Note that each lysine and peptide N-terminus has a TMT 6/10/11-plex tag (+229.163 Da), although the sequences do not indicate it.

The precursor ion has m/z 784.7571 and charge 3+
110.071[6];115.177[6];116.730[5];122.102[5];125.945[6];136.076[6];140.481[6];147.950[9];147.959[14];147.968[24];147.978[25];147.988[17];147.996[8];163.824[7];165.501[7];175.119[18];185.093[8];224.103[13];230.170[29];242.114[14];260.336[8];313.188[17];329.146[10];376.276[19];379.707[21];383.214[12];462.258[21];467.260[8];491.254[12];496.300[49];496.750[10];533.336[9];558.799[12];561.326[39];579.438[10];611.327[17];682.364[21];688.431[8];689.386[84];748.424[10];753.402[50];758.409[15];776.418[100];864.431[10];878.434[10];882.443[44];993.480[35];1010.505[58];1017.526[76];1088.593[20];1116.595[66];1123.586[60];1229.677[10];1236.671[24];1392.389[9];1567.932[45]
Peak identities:
175.119 → y1 +R
383.214 → y3 +HA
496.300 → y4 +L
611.327 → y5 +D
682.364 → y6 +A
753.402 → y7 +A
882.443 → y8 +E
1010.505 → y9 +Q
1123.586 → y10 +L
1236.671 → y11 +I
462.258 → b2 +TM
561.326 → b3 +V
689.386 → b4 +Q
776.418 → b5 +S
1017.526 → b8 +PSG
1116.595 → b9 +V
1229.677 → b10 +I
864.431 → y8-H2O
993.480 → y9-NH3
496.750 → y9-H2O++
758.409 → b5-H2O
533.336 → a3
748.424 → a5
1088.593 → a9
185.093 → int. SP
224.103 → int. PSG-H2O
242.114 → int. PSG
329.146 → int. QEA
110.071 → imm H
230.170 → tag ion
Likeliest peptide: TMVQSPSGVILQEAADLHAR
Estimated confidence: confident
Mods: only the fixed ones
Theoretical neutral mass: 2351.2470 Da
Precursor error: +1.0 ppm
Share of listed intensity explained: 74%
Backbone bonds with an ion: 15 of 19
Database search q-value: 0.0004
From protein: Desmoplakin (DSP, A0A8I3P212)
Organism: Canis lupus
Stretches of unproven order: T1-M2, P6-G8, H18-A19

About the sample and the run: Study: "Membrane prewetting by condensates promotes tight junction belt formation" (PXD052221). The sample analysed here came from Canis lupus familiaris. The sample: strain: MDCK-II. For digestion, trypsin was used. Instrument of acquisition: Orbitrap Fusion Lumos.